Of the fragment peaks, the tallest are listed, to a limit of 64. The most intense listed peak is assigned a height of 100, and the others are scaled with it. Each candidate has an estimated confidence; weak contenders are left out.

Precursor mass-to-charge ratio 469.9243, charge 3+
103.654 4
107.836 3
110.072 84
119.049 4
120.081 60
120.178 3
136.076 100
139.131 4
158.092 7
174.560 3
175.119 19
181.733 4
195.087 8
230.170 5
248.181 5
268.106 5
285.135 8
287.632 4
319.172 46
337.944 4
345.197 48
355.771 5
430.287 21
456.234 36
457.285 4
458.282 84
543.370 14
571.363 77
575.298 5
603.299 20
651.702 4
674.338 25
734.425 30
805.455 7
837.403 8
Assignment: [TMT6plex]-DLIYAFHGSR
Certainty: firm, 99%
Molecular formula: C62[13C]4H99N16[15N]O17
Calculated mass: 1406.7509 Da
Mass error: +0.1 ppm
Share of listed intensity explained: 92%
Bond coverage: 8 of 9
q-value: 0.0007
Source protein: Protein mono-ADP-ribosyltransferase PARP16 (PARP16, Q8N5Y8)
Residues: 146-155
Protein's organism: Homo sapiens
Neutral mass: 1406.751 Da
Assigned peaks:
immonium H: 110.072
immonium F: 120.081
immonium Y: 136.076
y1-NH3: 158.092
y1: 175.119
internal-HG: 195.087
intact tag: 230.170
internal-FH: 285.135
y3: 319.172
b1: 345.197
a2: 430.287
y4: 456.234
b2: 458.282
a3: 543.370
b3: 571.363
y5: 603.299
y6: 674.338
b4: 734.425
b5: 805.455
y7: 837.403

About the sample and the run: Source organism: Homo sapiens. Conditions of this sample: material: lysate mix of HEK293, K-562, HepG2 cells and placenta; method: kinobeads pull-down, TMT labelled. Proteolysis was carried out with trypsin.